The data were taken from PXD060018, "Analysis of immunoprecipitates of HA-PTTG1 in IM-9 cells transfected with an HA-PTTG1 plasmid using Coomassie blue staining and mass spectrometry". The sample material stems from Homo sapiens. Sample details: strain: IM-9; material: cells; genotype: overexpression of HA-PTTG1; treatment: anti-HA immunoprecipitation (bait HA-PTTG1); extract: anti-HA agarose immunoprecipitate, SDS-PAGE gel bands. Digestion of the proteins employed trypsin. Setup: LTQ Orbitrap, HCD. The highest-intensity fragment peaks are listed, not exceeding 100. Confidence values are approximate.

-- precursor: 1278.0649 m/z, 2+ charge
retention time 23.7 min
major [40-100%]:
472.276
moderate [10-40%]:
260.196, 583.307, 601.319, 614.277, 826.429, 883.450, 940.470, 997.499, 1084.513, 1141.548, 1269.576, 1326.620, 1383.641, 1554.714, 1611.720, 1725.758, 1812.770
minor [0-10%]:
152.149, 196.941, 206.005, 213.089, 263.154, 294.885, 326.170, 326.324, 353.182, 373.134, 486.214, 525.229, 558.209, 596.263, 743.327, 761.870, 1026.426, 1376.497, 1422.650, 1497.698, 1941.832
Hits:
1) ELQDGAESNGGGGGGGAGSGGGPGAEPDLK (confident)
Formula: C101H159N33O45
Calculated mass: 2554.1168 Da
Precursor error: -0.6 ppm
Explained intensity: 85%
Cleavages seen: 18 of 29
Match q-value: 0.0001
Source protein: AT-rich interactive domain-containing protein 1A (ARID1A, O14497)
Residues whose order the peaks leave open: E1-D4, G5-A6, G15-A17, P23-A25, P27-D28, L29-K30
Interpreted peaks: 472.276: y4, 826.429: y8, 1141.548: y13, 260.196: y2, 1269.576: parent-NH3^2+, 601.319: y5, 940.470: y10, 1611.720: y21, 1084.513: y12, 997.499: y11, 1554.714: y20, 1326.620: y16, 1383.641: y17, 1725.758: y22, 583.307: y5-H2O, 883.450: y9, 614.277: b6, 1941.832: y24, 596.263: b6-H2O, 525.229: b5-H2O, 353.182: b3-H2O, 743.327: b7, 1497.698: y19, 373.134: int(DGAE), 486.214: b4, 1422.650: y18-H2O, 326.170: int(PDL)